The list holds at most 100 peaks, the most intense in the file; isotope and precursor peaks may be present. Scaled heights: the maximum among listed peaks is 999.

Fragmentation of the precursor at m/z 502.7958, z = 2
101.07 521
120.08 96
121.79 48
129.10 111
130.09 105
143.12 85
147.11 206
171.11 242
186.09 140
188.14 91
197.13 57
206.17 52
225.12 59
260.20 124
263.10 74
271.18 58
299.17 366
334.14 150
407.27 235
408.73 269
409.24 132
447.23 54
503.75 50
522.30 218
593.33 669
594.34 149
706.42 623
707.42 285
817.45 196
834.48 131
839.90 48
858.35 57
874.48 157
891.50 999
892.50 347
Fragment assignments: y8+ 891.50; y5+ 593.33; y6+ 706.42; Q immonium 101.07; b3+ 299.17; y8+ iso1 892.50; y6+ iso1 707.42; b2+ 171.11; y3+ 407.27; y4+ 522.30; y1+ 147.11; y7-NH3+ 817.45; y8-NH3+ 874.48; int ADF 334.14; y5+ iso1 594.34; int GQ 186.09; y7+ 834.48; y2+ 260.20; y1-H2O+ 129.10; y1-NH3+ 130.09; F immonium 120.08; a2+ 143.12; int DF 263.10; a3+ 271.18; int LADF 447.23
Candidate: LGQLADFLK
Match confidence: 99%
Also possible: -
Calculated monoisotopic mass: 1003.5702 Da | Precursor error: +6.8 ppm | Bonds covered: 8 of 8 | Source protein: Polysaccharide deacetylase (C3Y92_14265, A0A4P6HNT7)

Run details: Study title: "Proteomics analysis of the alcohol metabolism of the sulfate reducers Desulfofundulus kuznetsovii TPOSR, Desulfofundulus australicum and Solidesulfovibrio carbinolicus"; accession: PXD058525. Sample details: material: cells; genotype: wild type; treatment: electron donor: ethanol; dose: 20 mM; medium: sulfate basal medium with cobalt and vitamin B12; time: mid-exponential phase. Proteolytic enzyme: trypsin. The fragmentation method was HCD, and the measurements were made on Orbitrap Exploris 480.